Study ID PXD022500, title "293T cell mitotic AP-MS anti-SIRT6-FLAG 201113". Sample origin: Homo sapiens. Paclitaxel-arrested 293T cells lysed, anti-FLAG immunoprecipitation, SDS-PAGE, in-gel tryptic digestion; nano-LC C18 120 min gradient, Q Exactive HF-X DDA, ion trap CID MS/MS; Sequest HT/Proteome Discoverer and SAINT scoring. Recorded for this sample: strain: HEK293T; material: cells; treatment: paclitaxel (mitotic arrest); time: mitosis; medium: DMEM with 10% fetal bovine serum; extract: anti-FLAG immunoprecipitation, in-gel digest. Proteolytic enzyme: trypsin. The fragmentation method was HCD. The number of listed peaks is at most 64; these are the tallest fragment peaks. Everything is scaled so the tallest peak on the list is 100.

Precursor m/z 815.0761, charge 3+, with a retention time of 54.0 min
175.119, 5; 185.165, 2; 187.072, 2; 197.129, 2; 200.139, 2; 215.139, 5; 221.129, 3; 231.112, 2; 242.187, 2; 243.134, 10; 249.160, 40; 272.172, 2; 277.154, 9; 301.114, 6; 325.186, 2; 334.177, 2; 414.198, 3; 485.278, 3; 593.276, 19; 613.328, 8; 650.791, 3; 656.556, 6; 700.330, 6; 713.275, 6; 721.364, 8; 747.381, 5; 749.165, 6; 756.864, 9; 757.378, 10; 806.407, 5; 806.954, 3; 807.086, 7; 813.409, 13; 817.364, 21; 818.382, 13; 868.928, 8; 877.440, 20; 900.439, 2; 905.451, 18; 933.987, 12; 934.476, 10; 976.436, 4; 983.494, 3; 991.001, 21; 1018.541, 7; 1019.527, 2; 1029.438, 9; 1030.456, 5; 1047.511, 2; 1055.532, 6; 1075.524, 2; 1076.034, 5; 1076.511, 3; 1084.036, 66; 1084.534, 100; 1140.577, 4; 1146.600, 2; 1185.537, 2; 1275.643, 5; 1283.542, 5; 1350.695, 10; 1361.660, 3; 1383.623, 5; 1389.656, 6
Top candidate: YIGENLQLLVDRPDGTYC[Propionamide]FR
ID confidence: 70%
Could also be: something unlisted (prob. 30%)
Neutral mass: 2442.206 Da
Annotated peaks: 175.119 [y1]; 817.364 [y6]; 1029.438 [y8]; 1185.537 [y9]; 593.276 [y9^2]; 650.791 [y10^2]; 700.330 [y11^2]; 756.864 [y12^2]; 813.409 [y13^2]; 877.440 [y14^2]; 933.987 [y15^2]; 991.001 [y16^2]; 1055.532 [y17^2]; 1084.036 [y18^2]; 1140.577 [y19^2]; 277.154 [b2]; 334.177 [b3]; 1283.542 [y10-NH3]; 868.928 [y14-NH3^2]; 1075.524 [y18-NH3^2]; 249.160 [a2]; 187.072 [internal-GE]; 301.114 [internal-GEN]; 414.198 [internal-IGEN]; 1076.034 [y18-NH3^2 iso1]; 1084.534 [y18^2 iso1]